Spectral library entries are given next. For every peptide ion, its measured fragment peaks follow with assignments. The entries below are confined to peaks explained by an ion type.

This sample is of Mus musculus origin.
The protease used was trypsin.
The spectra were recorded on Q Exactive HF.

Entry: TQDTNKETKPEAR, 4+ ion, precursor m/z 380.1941
472.251 <9999> (y4)
246.156 <4133> (y2)
236.629 <3130> (y4++)
175.119 <1950> (y1)
375.198 <1468> (y3)
406.716 <1348> (y7-H2O++)
701.395 <971> (y6)
230.150 <724> (internal TK)
430.222 <609> (y11+++)
830.435 <607> (y7)
455.224 <599> (y4-NH3)
244.093 <532> (internal QD)
230.113 <518> (b2)
216.098 <508> (internal TN)
600.345 <500> (y5)
351.200 <411> (y6++)
198.087 <391> (internal TN-H2O)
536.793 <343> (y9++)
800.341 <289> (b7-NH3)
587.315 <249> (y10++)
Confidence: confident